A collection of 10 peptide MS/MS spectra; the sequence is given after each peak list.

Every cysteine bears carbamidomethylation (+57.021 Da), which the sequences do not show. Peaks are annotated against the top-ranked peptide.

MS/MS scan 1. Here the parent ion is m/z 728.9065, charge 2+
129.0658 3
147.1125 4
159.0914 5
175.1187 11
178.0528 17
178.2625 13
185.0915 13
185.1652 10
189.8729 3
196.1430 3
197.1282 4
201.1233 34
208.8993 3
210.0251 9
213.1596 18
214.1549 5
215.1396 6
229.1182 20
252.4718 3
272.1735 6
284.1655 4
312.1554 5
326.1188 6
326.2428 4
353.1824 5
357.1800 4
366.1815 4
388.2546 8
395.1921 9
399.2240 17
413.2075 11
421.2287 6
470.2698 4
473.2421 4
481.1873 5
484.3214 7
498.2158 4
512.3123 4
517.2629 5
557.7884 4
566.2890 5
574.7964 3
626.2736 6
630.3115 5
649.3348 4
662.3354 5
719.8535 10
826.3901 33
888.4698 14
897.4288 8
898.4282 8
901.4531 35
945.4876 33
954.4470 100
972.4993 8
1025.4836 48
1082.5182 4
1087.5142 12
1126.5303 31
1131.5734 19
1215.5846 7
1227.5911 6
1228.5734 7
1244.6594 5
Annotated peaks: 147.1125 y(1); 421.2287 y(3); 649.3348 y(5); 888.4698 y(8); 945.4876 y(9); 473.2421 y(9)^2; 1131.5734 y(10); 566.2890 y(10)^2; 1244.6594 y(11); 213.1596 b(2); 326.2428 b(3); 185.1652 a(2); 159.0914 immonium W
Candidate: VLLWGPAAVEHHK
Confidence in the match: 99%
Alternative assignments: nothing close
Cleavages seen: 7 of 12

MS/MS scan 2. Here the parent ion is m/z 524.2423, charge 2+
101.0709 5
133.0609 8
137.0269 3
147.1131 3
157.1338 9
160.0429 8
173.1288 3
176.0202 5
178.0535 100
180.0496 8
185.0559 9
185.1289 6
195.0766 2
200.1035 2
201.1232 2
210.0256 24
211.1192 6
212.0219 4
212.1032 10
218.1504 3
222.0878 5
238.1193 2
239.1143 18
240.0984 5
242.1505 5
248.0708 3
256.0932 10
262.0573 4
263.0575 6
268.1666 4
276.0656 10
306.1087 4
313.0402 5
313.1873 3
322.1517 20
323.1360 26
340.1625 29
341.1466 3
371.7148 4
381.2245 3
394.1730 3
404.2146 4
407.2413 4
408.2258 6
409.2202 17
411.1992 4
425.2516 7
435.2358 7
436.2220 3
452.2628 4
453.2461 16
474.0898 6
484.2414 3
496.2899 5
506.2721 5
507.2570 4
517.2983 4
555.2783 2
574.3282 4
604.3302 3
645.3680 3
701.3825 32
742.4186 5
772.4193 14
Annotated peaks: 147.1131 y(1); 218.1504 y(2); 404.2146 y(4); 517.2983 y(5); 604.3302 y(6); 701.3825 y(7); 772.4193 y(8); 276.0656 b(2); 201.1232 y(2)-NH3; 248.0708 a(2)
Candidate: DCAPSLGEAK
Confidence in the match: 90%
Alternative assignments: nothing close
Cleavages seen: 7 of 9

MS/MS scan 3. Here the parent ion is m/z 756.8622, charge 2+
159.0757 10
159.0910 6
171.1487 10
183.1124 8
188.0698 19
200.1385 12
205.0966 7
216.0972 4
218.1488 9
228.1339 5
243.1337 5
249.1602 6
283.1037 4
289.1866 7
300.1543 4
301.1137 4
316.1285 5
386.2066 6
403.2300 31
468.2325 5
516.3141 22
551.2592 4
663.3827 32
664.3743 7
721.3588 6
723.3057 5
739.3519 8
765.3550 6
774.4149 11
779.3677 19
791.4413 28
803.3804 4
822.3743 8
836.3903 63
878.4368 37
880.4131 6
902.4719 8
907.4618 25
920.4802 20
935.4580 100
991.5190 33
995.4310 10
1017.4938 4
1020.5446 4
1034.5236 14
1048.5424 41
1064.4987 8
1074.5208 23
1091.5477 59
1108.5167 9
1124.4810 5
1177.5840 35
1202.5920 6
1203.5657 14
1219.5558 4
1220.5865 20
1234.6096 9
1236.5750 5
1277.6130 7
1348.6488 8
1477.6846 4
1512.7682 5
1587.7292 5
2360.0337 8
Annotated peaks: 880.4131 y(8); 995.4310 y(9); 1108.5167 y(10); 1236.5750 y(11); 1219.5558 b(11)-H2O; 249.1602 a(2)
Candidate: LYQLDGLSDMTEK
Confidence in the match: 90%
Alternative assignments: nothing close
Cleavages seen: 4 of 12

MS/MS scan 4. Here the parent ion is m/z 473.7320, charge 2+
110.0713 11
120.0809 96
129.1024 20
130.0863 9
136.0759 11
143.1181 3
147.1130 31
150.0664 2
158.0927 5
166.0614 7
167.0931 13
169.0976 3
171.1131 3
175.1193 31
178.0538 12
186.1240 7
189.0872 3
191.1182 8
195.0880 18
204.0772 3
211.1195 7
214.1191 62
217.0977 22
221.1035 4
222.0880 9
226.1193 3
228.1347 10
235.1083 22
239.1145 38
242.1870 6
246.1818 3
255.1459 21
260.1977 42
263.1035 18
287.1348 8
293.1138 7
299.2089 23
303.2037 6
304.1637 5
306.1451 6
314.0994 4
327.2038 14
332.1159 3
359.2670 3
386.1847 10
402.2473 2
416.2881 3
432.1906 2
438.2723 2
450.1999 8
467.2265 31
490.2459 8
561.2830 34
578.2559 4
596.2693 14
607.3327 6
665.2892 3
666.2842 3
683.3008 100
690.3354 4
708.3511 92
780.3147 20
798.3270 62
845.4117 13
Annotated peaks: 175.1193 y(1); 490.2459 y(4); 561.2830 y(5); 708.3511 y(6); 845.4117 y(7); 239.1145 b(2); 386.1847 b(3); 158.0927 y(1)-NH3; 255.1459 y(2)-NH3; 690.3354 y(6)-H2O; 221.1035 b(2)-H2O; 211.1195 a(2); 306.1451 internal FAS; 110.0713 immonium H; 120.0809 immonium F
Candidate: THFASMPR
Confidence in the match: 98%
Alternative assignments: nothing close
Cleavages seen: 5 of 7

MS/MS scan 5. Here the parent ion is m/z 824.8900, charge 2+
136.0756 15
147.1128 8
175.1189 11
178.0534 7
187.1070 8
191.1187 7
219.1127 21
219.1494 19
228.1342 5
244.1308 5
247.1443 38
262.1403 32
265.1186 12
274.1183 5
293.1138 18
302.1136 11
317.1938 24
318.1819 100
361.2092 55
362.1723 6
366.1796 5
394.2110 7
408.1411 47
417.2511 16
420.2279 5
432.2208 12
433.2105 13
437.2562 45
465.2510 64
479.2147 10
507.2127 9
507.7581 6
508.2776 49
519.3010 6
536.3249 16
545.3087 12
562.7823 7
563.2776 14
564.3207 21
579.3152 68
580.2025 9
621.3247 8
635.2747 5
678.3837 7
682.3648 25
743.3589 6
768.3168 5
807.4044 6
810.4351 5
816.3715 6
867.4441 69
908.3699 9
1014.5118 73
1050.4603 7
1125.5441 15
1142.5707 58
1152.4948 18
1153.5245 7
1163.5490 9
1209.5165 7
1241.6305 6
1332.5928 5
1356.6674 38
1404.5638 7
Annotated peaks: 175.1189 y(1); 317.1938 y(3); 432.2208 y(4); 545.3087 y(5); 682.3648 y(6); 867.4441 y(8); 1014.5118 y(9); 507.7581 y(9)^2; 1142.5707 y(10); 1241.6305 y(11); 621.3247 y(11)^2; 1356.6674 y(12); 743.3589 y(13)^2; 293.1138 b(2); 408.1411 b(3); 507.2127 b(4); 635.2747 b(5); 1332.5928 b(11); 1125.5441 y(10)-NH3; 562.7823 y(10)-H2O^2; 563.2776 y(10)-NH3^2; 265.1186 a(2); 479.2147 a(4); 816.3715 prec-NH3^2; 228.1342 internal VQ; 366.1796 internal HLD; 136.0756 immonium Y
Candidate: YEDVQFGQHLDAAR
Confidence in the match: 99%
Alternative assignments: nothing close
Cleavages seen: 11 of 13

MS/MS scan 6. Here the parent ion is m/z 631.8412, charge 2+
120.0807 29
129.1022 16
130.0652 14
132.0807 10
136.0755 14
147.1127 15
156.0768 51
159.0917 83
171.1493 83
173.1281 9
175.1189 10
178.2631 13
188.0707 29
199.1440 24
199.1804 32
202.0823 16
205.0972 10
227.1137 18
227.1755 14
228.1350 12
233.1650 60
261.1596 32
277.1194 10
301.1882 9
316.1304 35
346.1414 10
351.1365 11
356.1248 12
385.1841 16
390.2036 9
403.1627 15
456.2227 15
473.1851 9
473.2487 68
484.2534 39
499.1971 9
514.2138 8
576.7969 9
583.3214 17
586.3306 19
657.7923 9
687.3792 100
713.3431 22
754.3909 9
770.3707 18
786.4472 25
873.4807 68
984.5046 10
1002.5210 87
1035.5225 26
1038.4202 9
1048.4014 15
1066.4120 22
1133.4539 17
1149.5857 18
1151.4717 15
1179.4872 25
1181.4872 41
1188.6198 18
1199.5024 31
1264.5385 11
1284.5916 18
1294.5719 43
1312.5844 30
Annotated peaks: 175.1189 y(1); 473.2487 y(4); 586.3306 y(5); 687.3792 y(6); 786.4472 y(7); 873.4807 y(8); 1002.5210 y(9); 1149.5857 y(10); 261.1596 b(2); 390.2036 b(3); 456.2227 y(4)-NH3; 984.5046 y(9)-H2O; 233.1650 a(2); 120.0807 immonium F
Candidate: IFESVTLPSNR
Confidence in the match: 99%
Alternative assignments: nothing close
Cleavages seen: 8 of 10

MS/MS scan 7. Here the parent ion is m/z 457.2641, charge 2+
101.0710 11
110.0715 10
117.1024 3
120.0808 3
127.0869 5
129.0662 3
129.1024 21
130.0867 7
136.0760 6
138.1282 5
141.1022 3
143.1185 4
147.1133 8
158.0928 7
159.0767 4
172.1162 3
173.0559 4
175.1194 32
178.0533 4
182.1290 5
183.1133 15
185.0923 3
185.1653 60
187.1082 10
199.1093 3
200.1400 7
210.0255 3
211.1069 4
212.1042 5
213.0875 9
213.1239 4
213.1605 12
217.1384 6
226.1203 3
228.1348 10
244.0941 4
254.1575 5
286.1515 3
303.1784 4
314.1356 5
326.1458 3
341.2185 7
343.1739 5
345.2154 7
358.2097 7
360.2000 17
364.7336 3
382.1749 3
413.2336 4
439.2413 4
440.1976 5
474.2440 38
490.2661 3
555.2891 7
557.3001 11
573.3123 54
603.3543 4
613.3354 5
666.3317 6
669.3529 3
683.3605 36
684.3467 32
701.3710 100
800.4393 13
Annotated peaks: 175.1194 y(1); 303.1784 y(2); 360.2000 y(3); 474.2440 y(4); 573.3123 y(5); 701.3710 y(6); 800.4393 y(7); 213.1605 b(2); 341.2185 b(3); 158.0928 y(1)-NH3; 286.1515 y(2)-NH3; 343.1739 y(3)-NH3; 684.3467 y(6)-NH3; 185.1653 a(2); 200.1400 internal VQ-CO; 228.1348 internal VQ; 101.0710 immonium Q
Candidate: LVQVNGQR
Confidence in the match: 99%
Alternative assignments: nothing close
Cleavages seen: 7 of 7

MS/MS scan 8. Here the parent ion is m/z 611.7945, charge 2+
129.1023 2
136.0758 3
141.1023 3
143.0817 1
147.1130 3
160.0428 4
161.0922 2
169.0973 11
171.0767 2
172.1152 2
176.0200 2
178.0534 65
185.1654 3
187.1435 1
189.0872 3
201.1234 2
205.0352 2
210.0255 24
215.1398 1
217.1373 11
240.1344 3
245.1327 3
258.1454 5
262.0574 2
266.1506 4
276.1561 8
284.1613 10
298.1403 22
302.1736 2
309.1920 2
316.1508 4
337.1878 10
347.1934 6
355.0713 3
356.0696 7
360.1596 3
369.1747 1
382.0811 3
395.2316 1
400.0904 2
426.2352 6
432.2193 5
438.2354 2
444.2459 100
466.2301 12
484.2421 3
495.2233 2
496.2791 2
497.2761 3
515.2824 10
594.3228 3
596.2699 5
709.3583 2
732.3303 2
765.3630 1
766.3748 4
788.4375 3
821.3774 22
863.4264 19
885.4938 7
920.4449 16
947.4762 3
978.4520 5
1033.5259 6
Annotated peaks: 147.1130 y(1); 495.2233 y(4); 596.2699 y(5); 709.3583 y(6); 766.3748 y(7); 863.4264 y(8); 432.2193 y(8)^2; 978.4520 y(9); 245.1327 b(2); 360.1596 b(3); 129.1023 y(1)-H2O; 217.1373 a(2)
Candidate: MLDPGLTTCSK
Confidence in the match: 90%
Alternative assignments: nothing close
Cleavages seen: 7 of 10

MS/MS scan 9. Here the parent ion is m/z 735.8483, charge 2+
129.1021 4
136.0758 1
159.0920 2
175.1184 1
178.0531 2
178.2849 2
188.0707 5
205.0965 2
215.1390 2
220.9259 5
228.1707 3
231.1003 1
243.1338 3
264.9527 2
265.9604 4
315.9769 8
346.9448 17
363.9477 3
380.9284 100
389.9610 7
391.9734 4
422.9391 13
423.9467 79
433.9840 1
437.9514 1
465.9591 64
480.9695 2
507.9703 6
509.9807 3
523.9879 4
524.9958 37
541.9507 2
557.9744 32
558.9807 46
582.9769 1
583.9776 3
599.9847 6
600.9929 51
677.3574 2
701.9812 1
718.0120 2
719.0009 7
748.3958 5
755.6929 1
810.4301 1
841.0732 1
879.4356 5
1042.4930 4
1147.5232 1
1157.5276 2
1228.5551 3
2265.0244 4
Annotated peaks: 175.1184 y(1); 677.3574 y(6); 748.3958 y(7); 879.4356 y(8); 1042.4930 y(9); 1157.5276 y(10); 1228.5551 y(11); 243.1338 b(2); 215.1390 a(2); 136.0758 immonium Y
Candidate: LEADYMASSSQLR
Confidence in the match: 90%
Alternative assignments: nothing close
Cleavages seen: 7 of 12

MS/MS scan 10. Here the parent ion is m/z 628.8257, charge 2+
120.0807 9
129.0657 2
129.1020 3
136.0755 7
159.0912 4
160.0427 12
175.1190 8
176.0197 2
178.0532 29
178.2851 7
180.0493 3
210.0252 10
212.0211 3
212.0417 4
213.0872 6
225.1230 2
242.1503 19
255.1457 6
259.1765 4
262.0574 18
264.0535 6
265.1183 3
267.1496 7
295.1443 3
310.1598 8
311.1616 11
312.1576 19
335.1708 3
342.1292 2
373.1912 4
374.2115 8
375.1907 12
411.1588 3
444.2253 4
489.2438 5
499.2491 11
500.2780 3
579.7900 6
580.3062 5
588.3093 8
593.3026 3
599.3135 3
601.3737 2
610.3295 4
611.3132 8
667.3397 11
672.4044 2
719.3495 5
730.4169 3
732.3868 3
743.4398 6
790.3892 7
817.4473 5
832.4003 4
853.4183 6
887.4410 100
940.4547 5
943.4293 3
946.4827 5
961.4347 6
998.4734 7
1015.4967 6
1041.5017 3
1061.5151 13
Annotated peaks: 175.1190 y(1); 374.2115 y(3); 489.2438 y(4); 588.3093 y(5); 719.3495 y(6); 790.3892 y(7); 887.4410 y(8); 444.2253 y(8)^2; 1015.4967 y(9); 129.0657 b(2); 242.1503 b(3); 998.4734 y(9)-NH3; 499.2491 y(9)-H2O^2
Candidate: GAIQPAMVDQAR
Confidence in the match: 99%
Alternative assignments: nothing close
Cleavages seen: 9 of 11

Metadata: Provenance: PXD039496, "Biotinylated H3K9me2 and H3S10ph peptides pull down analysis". Species: Mus musculus. Digestion of the proteins employed trypsin. The spectra were recorded on Orbitrap Fusion Lumos. The peak lists were processed by MaxQuant, which moves fragments of known charge to their 1+ m/z.